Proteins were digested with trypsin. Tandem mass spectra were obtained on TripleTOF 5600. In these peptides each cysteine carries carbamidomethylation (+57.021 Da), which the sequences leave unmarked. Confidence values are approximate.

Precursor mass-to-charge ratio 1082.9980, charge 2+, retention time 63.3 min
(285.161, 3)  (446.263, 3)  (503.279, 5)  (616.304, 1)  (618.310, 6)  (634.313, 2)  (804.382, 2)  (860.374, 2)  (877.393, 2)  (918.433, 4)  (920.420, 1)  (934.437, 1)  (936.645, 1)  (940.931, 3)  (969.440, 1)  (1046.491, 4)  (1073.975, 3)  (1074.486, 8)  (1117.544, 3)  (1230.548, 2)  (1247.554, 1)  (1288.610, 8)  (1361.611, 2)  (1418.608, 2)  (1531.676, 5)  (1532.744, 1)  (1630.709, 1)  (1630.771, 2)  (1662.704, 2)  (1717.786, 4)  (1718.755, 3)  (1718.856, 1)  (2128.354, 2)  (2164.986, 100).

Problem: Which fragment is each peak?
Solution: y(4) = 446.263; y(5) = 503.279; y(6) = 618.310; y(7) = 804.382; y(8) = 918.433; y(9) = 1046.491; y(10) = 1117.544; y(12) = 1288.610; y(14) = 1531.676; y(15) = 1630.771; y(16) = 1717.786; y(17)^2+ = 940.931; b(3) = 285.161; b(6) = 634.313; b(8) = 877.393; b(9) = 934.437; b(12) = 1247.554; b(13) = 1361.611; b(15) = 1662.704; b(6)-H2O = 616.304; b(8)-NH3 = 860.374; b(12)-NH3 = 1230.548; precursor-H2O^2+ = 1073.975; precursor-NH3^2+ = 1074.486; precursor = 2164.986

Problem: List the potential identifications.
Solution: GNIYSVNEGNAQNWDGPTTK
Reliability: 99%
Alternative assignments: -

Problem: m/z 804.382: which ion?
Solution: mz=804.382; ion=y(7); description=the last 7 residues (WDGPTTK), charge 1+

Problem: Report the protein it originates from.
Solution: Fructose-1,6-bisphosphatase, cytosolic (CYFBP, Q9MA79), residues 209 to 228 (shared; other genes: 1).